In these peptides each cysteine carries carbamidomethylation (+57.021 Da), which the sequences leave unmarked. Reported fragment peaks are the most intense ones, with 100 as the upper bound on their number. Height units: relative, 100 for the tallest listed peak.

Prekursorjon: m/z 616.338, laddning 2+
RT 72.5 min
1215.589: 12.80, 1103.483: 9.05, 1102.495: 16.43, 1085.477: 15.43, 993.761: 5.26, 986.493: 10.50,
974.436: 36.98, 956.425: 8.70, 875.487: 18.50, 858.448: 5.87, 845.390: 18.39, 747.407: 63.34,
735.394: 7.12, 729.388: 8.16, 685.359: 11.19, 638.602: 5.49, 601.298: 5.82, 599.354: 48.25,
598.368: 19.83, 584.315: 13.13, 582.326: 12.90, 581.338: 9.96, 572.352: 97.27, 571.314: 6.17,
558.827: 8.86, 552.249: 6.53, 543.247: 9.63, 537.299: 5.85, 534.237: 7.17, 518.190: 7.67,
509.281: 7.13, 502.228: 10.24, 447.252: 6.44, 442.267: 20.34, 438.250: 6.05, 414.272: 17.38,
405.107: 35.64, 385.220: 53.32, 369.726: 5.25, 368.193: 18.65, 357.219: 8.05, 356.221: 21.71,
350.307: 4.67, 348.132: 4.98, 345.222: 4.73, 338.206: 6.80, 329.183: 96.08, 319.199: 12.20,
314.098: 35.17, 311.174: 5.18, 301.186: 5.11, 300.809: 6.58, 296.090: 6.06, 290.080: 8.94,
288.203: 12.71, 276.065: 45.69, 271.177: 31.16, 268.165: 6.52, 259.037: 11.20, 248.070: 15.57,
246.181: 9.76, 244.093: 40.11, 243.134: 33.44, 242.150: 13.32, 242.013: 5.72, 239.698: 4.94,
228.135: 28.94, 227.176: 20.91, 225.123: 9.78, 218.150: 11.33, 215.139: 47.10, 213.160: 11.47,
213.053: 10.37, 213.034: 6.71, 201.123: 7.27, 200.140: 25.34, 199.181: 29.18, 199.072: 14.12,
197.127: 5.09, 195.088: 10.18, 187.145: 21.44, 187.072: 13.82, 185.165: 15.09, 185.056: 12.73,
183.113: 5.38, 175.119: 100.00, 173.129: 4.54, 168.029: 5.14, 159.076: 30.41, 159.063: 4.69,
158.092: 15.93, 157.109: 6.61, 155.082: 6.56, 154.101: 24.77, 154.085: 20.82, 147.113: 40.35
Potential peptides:
1. N(deam)AGLKPFEQVK [99%]
PTMs: deamidation on N1; Formula: C56H90N14O17; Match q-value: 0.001; Protein match: Long-chain-fatty-acid--CoA ligase 1 (Acsl1, P18163); Residues: 645-655; Protein's organism: Rattus norvegicus; Measured neutral mass: 1230.661 Da; Order not fixed by the main ion series: none
Peak assignments:
ion	m/z
y1	147.113
y2	246.181
y6	747.407
y7	875.487
y7++	438.250
y10++	558.827
b2	187.072
b3	244.093
b6	582.326
b7	729.388
b8	858.448
b9	986.493
y3-NH3	357.219
a2	159.076

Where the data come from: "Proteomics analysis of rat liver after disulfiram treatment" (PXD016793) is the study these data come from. The sample originates from Rattus norvegicus. Sample details: strain: Sprague-Dawley; material: liver; treatment: none (standard diet alone); dose: 0 mg/kg body weight; medium: standard diet; time: 12 weeks. Peptides were produced with trypsin as the protease. How were the spectra acquired? On Q Exactive, using HCD.